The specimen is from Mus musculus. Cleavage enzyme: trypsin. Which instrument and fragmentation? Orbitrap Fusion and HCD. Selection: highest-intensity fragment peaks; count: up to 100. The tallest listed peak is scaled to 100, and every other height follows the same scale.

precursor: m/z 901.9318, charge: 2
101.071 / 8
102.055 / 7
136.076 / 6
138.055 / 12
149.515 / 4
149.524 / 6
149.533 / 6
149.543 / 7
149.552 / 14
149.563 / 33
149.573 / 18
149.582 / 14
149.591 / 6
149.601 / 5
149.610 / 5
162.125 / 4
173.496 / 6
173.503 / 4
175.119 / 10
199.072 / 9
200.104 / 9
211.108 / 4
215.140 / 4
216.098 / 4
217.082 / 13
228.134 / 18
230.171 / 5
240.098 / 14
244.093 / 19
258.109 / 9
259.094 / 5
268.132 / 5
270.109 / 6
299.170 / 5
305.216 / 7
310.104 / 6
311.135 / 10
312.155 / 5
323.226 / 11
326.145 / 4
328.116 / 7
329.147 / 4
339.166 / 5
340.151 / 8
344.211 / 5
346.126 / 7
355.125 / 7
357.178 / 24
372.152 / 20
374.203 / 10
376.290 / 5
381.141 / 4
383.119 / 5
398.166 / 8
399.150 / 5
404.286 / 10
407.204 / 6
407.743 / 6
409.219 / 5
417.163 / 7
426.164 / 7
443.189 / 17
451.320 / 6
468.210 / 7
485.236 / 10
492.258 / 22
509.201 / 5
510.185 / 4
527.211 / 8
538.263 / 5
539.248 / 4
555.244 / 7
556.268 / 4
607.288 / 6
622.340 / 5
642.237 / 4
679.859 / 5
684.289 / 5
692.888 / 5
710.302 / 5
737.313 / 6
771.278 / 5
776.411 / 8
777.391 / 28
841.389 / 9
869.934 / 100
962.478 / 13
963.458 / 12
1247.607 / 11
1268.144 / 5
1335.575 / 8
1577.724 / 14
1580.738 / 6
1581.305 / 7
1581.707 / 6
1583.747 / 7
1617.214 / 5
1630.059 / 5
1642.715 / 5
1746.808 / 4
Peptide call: [+304.2071]-VGAEDADGIDM[+15.9949]AYR
Estimated confidence: 90%
Mods: a TMTpro tag on the N-terminus and oxidation on M11; Chemical formula: C69[13C]7H120N18[15N]2O28S; Theoretical neutral mass: 1801.8477 Da; Mass error: +0.7 ppm; Share of listed intensity explained: 29%; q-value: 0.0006; Organism: Mus musculus
Ions assigned: immonium E (102.055) | immonium Y (136.076) | y1 (175.119) | tag ion (305.216) | a1 (376.290) | b1 (404.286) | y3 (409.219) | y4-CH4SO (492.258) | y5-CH4SO (607.288) | b5 (776.411) | y7-CH4SO (777.391) | y7 (841.389) | precursor-CH4SO²⁺ (869.934) | b7 (962.478) | y9-CH4SO (963.458) | b10 (1247.607) | y13-CH4SO (1335.575)